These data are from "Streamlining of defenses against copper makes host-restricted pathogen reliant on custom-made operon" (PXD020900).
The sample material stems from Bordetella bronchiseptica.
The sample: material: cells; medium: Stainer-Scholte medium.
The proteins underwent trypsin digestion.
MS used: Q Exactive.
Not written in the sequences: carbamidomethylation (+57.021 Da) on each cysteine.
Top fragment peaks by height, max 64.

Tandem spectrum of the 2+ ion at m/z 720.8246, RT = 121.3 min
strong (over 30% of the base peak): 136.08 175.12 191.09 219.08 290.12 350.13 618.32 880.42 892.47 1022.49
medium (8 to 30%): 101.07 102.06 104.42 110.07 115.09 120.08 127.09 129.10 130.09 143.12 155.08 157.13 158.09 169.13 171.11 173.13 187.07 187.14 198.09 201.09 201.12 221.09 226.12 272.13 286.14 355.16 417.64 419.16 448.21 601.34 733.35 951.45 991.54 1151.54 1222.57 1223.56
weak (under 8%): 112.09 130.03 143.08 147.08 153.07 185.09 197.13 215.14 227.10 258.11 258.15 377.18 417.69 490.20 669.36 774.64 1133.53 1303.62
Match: M[Oxidation]AAEAAFDAVASDR
Confidence: secure, 99%
Modified residues: oxidation on M1
Share of listed intensity explained: 61%
Cleavages seen: 10 of 13
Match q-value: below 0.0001
Organism: Bordetella bronchiseptica
Neutral mass: 1439.635 Da
Residues whose order the peaks leave open: M1-A2, A9-V10, S12-D13
Labelled peaks:
- 219.08: b2
- 175.12: y1
- 191.09: a2
- 1022.49: y10
- 290.12: b3
- 618.32: y6
- 880.42: y8
- 951.45: y9
- 1151.54: y11
- 155.08: b2-CH4SO
- 226.12: b3-CH4SO
- 448.21: y4
- 733.35: y7
- 1222.57: y12
- 120.08: immonium F
- 419.16: b4
- 102.06: immonium E
- 143.12: int. AV-CO
- 201.09: int. AE
- 286.14: int. DAV
- 272.13: int. AAE
- 115.09: int. AA-CO
- 355.16: b4-CH4SO
- 187.07: int. DA
- 158.09: y1-NH3
- 171.11: int. AV
- 143.08: int. AA
- 258.15: int. VAS
- 377.18: y3
- 490.20: b5
- 112.09: immonium R-NH3